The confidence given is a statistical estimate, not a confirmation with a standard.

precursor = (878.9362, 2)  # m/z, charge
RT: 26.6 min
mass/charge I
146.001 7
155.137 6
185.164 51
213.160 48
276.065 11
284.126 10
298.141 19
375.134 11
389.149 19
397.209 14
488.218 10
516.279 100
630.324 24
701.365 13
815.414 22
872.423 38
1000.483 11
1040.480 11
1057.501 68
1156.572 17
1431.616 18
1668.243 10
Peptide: IVIDC[Carbamidomethyl]VGQGNANPNSAK (99%)
Mods: carbamidomethylation on C5
Formula: C72H121N23O26S
Mass error: +0.3 ppm
Backbone bonds with an ion: 10 of 16
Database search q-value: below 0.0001
From protein: Protein MSN5 (MSN5, P52918)
Position in protein: 997-1013
Protein's organism: Saccharomyces cerevisiae
Precursor neutral mass: 1755.858 Da
Fragment matches: y5 = 516.279; y6 = 630.324; y7 = 701.365; y8 = 815.414; y9 = 872.423; y10 = 1000.483; y11 = 1057.501; y12 = 1156.572; y14 = 1431.616; b2 = 213.160; y11-NH3 = 1040.480; a2 = 185.164; internal DC[Carbamidomethyl] = 276.065; internal DC[Carbamidomethyl]V = 375.134; internal IDC[Carbamidomethyl] = 389.149; internal VIDC[Carbamidomethyl] = 488.218

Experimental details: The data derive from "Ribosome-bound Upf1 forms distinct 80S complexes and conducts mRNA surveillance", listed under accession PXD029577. The sample was taken from Saccharomyces cerevisiae. Digested with trypsin.